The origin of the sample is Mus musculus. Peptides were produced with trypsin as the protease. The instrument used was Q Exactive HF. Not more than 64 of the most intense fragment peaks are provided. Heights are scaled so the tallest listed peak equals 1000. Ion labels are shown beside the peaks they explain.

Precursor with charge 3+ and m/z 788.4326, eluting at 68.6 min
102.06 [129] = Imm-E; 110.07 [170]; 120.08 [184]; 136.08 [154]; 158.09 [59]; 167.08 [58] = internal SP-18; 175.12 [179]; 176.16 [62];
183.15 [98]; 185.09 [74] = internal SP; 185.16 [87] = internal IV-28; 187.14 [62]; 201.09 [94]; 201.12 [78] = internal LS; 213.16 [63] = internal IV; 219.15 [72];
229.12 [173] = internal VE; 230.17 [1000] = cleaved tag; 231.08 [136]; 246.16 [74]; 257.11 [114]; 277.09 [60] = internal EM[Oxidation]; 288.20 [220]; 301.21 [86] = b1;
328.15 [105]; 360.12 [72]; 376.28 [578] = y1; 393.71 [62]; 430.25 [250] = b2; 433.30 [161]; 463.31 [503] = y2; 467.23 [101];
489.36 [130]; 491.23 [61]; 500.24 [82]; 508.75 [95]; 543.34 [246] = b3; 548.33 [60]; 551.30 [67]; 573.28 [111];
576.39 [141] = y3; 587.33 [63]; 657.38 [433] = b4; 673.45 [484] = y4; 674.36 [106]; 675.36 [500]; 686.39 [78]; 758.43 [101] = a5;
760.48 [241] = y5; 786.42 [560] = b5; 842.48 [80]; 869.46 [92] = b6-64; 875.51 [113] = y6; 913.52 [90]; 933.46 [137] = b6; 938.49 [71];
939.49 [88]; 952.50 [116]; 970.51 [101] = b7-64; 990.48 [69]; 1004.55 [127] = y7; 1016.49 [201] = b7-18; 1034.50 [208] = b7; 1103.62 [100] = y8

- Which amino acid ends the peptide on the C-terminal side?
  K, that is, lysine.

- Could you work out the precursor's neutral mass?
  2362.276 Da; that is (m/z − 1.00728) times 3.

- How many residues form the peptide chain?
  Residues: 17.

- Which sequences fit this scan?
  [TMT6plex]-AEINEM[Oxidation]TIIVEDSPLSK[TMT6plex] (99%)